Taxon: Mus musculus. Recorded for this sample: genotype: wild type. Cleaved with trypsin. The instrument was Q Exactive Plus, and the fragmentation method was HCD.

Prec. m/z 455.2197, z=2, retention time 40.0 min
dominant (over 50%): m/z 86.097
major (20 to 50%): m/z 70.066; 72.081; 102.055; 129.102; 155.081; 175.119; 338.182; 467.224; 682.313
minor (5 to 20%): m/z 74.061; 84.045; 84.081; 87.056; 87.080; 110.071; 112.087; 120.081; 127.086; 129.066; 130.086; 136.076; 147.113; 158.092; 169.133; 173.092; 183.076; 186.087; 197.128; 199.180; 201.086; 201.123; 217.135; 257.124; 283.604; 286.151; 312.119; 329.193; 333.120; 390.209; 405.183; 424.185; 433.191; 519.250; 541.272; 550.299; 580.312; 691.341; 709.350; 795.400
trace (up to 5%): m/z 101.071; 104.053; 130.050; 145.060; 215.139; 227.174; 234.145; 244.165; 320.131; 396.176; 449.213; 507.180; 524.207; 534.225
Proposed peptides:
  EAEIEYR (secure)
Mods: none
Explained intensity: 40%
Organism: Mus musculus
Annotated peaks: imm L/I 86.097 | y1 175.119 | y3 467.224 | y2 338.182 | a1 102.055 | imm Y 136.076 | imm E-H2O 84.045 | y4 580.312 | b2-H2O 183.076 | a2 173.092 | y1-NH3 158.092 | imm R-NH3 112.087 | y5 709.350 | b2 201.086 | y5-H2O 691.341 | b3-H2O 312.119 | y3-H2O 449.213